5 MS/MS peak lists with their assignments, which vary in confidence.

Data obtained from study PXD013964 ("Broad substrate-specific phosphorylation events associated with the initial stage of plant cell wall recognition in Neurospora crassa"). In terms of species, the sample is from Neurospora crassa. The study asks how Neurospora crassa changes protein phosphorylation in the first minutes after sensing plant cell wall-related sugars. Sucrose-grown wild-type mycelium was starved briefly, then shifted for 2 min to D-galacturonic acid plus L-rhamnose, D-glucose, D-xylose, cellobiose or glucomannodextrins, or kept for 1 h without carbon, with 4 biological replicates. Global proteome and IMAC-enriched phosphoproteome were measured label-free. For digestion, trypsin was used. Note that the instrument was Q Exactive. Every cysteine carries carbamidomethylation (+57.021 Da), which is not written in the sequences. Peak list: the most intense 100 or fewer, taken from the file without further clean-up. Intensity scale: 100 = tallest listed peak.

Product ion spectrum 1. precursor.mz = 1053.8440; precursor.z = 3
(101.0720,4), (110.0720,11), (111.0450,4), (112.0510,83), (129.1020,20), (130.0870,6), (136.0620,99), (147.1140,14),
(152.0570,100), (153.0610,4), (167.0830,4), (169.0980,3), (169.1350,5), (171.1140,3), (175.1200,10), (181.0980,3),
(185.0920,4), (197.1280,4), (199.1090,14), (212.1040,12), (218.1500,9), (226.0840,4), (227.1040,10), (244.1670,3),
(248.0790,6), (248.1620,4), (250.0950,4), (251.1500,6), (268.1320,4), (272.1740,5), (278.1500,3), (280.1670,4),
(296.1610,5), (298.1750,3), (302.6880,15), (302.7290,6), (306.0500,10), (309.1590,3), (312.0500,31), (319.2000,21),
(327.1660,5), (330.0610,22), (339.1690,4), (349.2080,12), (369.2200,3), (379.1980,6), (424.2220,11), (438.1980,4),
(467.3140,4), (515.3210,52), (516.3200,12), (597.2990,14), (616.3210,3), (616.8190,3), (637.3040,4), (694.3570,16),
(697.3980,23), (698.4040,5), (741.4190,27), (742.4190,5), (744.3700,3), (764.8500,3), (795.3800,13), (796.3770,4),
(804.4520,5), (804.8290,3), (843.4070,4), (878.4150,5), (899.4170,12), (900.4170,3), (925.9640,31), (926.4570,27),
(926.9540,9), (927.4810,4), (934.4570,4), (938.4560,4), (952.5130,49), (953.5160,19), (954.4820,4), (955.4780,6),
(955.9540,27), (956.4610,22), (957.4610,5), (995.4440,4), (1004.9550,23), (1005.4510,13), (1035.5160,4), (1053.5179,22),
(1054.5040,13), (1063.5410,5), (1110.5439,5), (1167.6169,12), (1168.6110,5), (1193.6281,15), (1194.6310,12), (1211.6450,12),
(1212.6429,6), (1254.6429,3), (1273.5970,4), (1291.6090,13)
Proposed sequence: RKLS[Phospho]TEPTQSTPPTTAESSQPNPEPVTAK
Conf.: 0.65
Also possible: RKLST[Phospho]EPTQSTPPTTAESSQPNPEPVTAK 0.20
Positional isomers that this scan does not fully resolve.
Precursor neutral mass: 3158.510 Da
Annotation, assuming the first:
515.32  y5+
952.51  y9+
925.96  y18++
741.42  y7+
697.40  b6-H3PO4+
319.20  y3+
129.10  y1-H2O+
953.52  y9+ iso1
147.11  y1+
1291.61  b11-H2O+
795.38  b6+
516.32  y5+ iso1
1167.62  y11+
1211.65  b11-H3PO4+
349.21  b6-H3PO4++
218.15  y2+
1212.64  b11-H3PO4+ iso1
130.09  y1-NH3+
1168.61  y11+ iso1
296.16  int(TPP)
698.40  b6-H3PO4+ iso1
327.17  int(PTQ)
1063.54  y10-NH3+
742.42  y7+ iso1
280.17  int(PVT-H2O)
101.07  Q immonium
796.38  b6+ iso1
467.31  b4-H3PO4+
438.20  int(PNPE)
1254.64  y12+
298.18  int(PVT)
278.15  int(TPP-H2O)
309.16  int(PNP)

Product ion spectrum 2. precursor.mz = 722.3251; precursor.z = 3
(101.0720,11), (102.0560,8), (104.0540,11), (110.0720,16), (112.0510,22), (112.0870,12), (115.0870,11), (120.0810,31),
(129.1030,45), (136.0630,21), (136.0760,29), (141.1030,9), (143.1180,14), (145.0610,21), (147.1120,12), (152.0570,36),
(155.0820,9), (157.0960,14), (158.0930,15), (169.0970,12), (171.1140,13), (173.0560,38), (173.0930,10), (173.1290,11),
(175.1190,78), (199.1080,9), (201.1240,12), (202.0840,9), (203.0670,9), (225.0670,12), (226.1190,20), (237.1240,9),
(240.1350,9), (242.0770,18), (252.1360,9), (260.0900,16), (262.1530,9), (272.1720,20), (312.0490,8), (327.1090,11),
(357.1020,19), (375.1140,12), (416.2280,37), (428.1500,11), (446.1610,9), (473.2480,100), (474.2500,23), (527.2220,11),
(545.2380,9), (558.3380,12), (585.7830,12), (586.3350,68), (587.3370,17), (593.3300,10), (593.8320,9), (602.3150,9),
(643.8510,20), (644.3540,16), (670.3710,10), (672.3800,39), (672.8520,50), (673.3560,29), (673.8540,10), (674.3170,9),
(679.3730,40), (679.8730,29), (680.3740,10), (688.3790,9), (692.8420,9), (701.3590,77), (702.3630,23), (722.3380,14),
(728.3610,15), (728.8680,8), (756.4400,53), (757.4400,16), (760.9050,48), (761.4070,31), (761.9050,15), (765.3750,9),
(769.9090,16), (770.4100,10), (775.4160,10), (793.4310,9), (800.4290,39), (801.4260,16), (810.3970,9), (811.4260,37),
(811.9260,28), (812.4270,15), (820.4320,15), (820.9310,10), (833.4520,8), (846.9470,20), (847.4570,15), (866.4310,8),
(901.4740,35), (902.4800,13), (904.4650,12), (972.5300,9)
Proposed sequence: DGSDATYATGRFS[Phospho]PTGVAGVR
Conf.: 0.98
Monoisotopic mass: 2163.9586 Da; Cleavages seen: 8 of 20; Precursor neutral mass: 2163.953 Da
Annotation:
175.12  y1+
756.44  y8+
760.91  y15-H3PO4++
679.37  y14-H3PO4++
173.06  b2+
811.43  y16-H3PO4++
761.41  y15-H3PO4++ iso1
120.08  F immonium
679.87  y14-H3PO4++ iso1
136.08  Y immonium
811.93  y16-H3PO4++ iso1
145.06  a2+
846.95  y17-H3PO4++
643.85  y13-H3PO4++
357.10  b4-H2O+
242.08  b3-H2O+
644.35  y13-H3PO4++ iso1
757.44  y8+ iso1
260.09  b3+
728.36  y14++
761.91  y15-H3PO4++ iso2
158.09  y1-NH3+
812.43  y16-H3PO4++ iso2
904.47  y18-H3PO4++
558.34  y6+
375.11  b4+
112.09  R-NH3 immonium
593.33  y12-H3PO4++
680.37  y14-H3PO4++ iso2
692.84  y13++
593.83  y12-H3PO4++ iso1
972.53  y10-H3PO4+
728.87  y14++ iso1

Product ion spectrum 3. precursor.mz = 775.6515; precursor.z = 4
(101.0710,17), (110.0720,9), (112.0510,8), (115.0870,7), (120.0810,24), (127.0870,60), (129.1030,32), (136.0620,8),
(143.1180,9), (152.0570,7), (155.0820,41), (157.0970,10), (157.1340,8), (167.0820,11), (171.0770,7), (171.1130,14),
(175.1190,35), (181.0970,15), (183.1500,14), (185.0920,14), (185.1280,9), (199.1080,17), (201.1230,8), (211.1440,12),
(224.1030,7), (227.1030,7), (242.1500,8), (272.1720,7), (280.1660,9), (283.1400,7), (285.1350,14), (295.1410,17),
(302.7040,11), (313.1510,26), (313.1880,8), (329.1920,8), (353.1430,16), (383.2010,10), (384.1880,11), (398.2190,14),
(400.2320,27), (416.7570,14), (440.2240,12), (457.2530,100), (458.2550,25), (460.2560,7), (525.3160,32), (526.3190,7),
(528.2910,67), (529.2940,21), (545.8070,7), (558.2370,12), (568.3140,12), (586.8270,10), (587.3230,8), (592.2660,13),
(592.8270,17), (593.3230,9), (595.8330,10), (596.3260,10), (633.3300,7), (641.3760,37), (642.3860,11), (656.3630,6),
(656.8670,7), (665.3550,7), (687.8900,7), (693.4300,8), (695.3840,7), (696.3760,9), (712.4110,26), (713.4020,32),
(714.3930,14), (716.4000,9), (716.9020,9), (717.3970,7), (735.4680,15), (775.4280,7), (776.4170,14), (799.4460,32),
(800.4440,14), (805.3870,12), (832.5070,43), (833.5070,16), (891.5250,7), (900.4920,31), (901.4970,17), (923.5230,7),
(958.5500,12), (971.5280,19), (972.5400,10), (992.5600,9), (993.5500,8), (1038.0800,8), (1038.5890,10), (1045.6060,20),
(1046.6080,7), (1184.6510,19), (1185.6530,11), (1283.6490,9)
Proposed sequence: KAIQNGTPLS[Phospho]PTLAGISSPSQATSALAGPGAR
Conf.: 0.90
Also possible: KAIQNGTPLSPT[Phospho]LAGISSPSQATSALAGPGAR 0.10
Positional isomers that this scan does not fully resolve.
Monoisotopic mass: 3098.5761 Da; Cleavages seen: 11 of 31; Precursor neutral mass: 3098.577 Da
Annotation, assuming the first:
457.25  y5+
528.29  y6+
641.38  y7+
175.12  y1+
713.40  b7+
799.45  y9+
900.49  y10+
400.23  y4+
712.41  y8+
313.15  int(PSQ)
458.26  y5+ iso1
529.29  y6+ iso1
971.53  y11+
101.07  Q immonium
295.14  int(PSQ-H2O)
901.50  y10+ iso1
800.44  y9+ iso1
440.22  y5-NH3+
384.19  int(PSQA)
972.54  y11+ iso1
383.20  y4-NH3+
595.83  b12-H3PO4++
696.38  b7-NH3+
716.90  b15-H3PO4++ iso1
992.56  b10-H3PO4+
716.40  b15-H3PO4++
242.15  int(LAG)
313.19  int(AIQ)
633.33  y14-H2O++
717.40  b15-H3PO4++ iso2
283.14  int(AGPG)
695.38  b7-H2O+
687.89  b14-H3PO4++
923.52  b9+

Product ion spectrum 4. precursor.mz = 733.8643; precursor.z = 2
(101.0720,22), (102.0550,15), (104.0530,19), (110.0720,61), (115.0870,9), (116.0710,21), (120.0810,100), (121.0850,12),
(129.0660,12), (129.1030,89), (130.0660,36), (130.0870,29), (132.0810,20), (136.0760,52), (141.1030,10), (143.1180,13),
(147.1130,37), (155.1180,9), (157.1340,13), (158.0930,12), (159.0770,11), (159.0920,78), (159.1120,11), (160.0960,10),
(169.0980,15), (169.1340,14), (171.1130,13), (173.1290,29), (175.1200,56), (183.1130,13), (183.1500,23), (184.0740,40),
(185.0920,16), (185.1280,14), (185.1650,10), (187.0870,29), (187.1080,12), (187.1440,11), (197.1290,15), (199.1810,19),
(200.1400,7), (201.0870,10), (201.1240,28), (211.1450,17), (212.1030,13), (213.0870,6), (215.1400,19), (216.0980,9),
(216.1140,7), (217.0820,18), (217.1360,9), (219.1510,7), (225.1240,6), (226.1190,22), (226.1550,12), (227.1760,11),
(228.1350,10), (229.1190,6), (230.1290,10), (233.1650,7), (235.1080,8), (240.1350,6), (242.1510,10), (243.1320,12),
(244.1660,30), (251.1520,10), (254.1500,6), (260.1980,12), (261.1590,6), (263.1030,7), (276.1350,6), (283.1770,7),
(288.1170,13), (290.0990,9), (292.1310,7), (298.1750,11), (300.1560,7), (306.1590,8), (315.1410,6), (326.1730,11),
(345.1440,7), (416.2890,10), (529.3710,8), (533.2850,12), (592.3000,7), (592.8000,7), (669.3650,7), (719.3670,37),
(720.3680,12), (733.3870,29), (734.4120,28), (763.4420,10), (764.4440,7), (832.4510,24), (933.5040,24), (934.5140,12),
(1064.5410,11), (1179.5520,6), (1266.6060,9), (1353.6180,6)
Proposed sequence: LSSDMTLWQVMR
Conf.: 0.99
Monoisotopic mass: 1465.7058 Da; Cleavages seen: 10 of 11; Precursor neutral mass: 1465.714 Da
Annotation:
159.09  W immonium
175.12  y1+
719.37  y5+
173.13  a2+
201.12  b2+
933.50  y7+
832.45  y6+
101.07  Q immonium
104.05  M immonium
183.11  b2-H2O+
533.29  y4+
934.51  y7+ iso1
720.37  y5+ iso1
158.09  y1-NH3+
1064.54  y8+
160.10  W immonium iso1
1266.61  y10+
290.10  int(SSD)
306.16  y2+
1179.55  y9+
1353.62  y11+

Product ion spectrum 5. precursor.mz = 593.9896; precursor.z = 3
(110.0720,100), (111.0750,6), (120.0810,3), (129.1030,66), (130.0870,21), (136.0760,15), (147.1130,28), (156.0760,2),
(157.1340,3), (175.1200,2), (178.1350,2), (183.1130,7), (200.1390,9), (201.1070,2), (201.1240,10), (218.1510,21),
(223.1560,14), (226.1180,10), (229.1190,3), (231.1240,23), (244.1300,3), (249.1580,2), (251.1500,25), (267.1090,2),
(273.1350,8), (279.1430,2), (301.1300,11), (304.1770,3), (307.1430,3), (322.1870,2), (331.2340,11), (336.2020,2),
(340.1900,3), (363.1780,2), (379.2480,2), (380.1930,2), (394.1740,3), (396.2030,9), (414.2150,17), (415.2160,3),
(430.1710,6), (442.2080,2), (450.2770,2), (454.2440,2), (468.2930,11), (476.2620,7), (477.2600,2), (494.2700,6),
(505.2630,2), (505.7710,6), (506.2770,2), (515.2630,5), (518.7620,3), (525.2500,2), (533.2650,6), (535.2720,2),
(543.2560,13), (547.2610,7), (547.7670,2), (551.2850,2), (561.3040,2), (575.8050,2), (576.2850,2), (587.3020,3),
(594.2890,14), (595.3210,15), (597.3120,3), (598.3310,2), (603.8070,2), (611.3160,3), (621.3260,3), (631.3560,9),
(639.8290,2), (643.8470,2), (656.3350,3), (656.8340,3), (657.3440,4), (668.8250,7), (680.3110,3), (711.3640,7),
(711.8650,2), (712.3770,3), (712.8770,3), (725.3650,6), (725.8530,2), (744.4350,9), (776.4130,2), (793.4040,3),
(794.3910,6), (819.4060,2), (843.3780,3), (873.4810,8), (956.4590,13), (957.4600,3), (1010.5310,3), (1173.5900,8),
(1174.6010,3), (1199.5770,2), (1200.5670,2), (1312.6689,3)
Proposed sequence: IDKHLYHELYHLAK
Conf.: 0.99
Monoisotopic mass: 1778.9468 Da; Cleavages seen: 12 of 13; Precursor neutral mass: 1778.947 Da
Annotation:
110.07  H immonium
129.10  y1-H2O+
147.11  y1+
251.15  int(HL)
218.15  y2+
130.09  y1-NH3+
414.22  int(HLY)
136.08  Y immonium
223.16  int(HL-CO)
543.26  int(LYHE)
331.23  y3+
301.13  int(YH)
468.29  y4+
201.12  a2+
631.36  y5+
200.14  y2-H2O+
744.44  y6+
273.14  int(YH-CO)
873.48  y7+
1173.59  y9+
476.26  b4-H2O+
725.37  b11++
494.27  b4+
430.17  int(YHE)
505.77  y8++
111.08  H immonium iso1
712.88  y11++ iso1
1312.67  b10+
1174.60  y9+ iso1
340.19  b3-NH3+
587.30  y9++
415.22  int(HLY) iso1
229.12  b2+
244.13  int(DK)
1010.53  y8+
518.76  b8++
304.18  b5++
712.38  y11++
776.41  y12++
506.28  y8++ iso1
454.24  b7++
322.19  int(HLA)
380.19  int(HEL)
267.11  int(HE)
643.85  y10++